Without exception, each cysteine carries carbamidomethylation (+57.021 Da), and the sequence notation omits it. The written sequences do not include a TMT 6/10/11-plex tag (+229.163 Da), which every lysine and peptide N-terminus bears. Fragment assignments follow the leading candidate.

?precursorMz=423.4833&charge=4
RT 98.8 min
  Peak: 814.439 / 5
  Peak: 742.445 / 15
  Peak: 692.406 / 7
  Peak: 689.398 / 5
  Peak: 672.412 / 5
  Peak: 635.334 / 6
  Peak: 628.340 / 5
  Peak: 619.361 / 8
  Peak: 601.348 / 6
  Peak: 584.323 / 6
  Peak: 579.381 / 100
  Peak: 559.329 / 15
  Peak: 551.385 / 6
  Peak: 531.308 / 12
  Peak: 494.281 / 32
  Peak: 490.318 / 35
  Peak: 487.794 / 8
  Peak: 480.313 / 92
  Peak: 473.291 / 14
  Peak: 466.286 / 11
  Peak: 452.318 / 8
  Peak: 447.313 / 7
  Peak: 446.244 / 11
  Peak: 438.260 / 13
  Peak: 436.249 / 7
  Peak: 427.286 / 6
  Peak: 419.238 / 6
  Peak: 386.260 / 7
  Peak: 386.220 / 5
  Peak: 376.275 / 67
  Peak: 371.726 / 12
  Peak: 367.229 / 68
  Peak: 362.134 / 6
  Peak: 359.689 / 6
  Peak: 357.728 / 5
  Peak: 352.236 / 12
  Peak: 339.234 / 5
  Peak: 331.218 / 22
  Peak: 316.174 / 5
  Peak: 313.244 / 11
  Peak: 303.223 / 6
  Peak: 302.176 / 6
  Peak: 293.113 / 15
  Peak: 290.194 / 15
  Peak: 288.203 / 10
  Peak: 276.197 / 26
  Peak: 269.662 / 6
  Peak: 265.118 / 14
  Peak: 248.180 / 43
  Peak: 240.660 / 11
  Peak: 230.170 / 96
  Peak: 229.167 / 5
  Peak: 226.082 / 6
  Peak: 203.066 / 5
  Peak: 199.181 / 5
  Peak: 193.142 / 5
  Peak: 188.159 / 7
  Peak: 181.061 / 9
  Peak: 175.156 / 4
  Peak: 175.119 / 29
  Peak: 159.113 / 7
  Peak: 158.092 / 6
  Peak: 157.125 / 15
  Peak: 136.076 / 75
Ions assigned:
376.28  y1 +K
490.32  y2 +N
367.23  b1 +H
480.31  b2 +L
240.66  b2^2
579.38  b3 +V
290.19  b3^2
742.45  b4 +Y
371.73  b4^2
436.25  b5^2 +E
473.29  y2-NH3
601.35  y3-NH3
339.23  a1
452.32  a2
551.39  a3
203.07  int(SD)
265.12  int(YE-CO)
293.11  int(YE)
136.08  imm. Y
230.17  cleaved tag
ID: HLVYESDQNK
Confidence: very strong, 99%
Formula: C69[13C]8H121N17[15N]2O23; Calculated monoisotopic mass: 1689.9092 Da; Precursor mass error: -3.0 ppm; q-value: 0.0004; From protein: Calumenin (CALU, O43852); Position in protein: 272-281; Taxon: Homo sapiens; Precursor neutral mass: 1689.904 Da; Residues the ladder does not order: S6-Q8

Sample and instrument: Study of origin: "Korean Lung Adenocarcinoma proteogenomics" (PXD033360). The sample was taken from Homo sapiens. Sample details: material: lung tissue; clinical group: never-smoker lung adenocarcinoma without EGFR or ALK alteration; extract: tryptic peptides, high-pH reversed-phase fraction, global proteome; fraction: 13. Digestion of the proteins employed trypsin. Instrument: Q Exactive, HCD.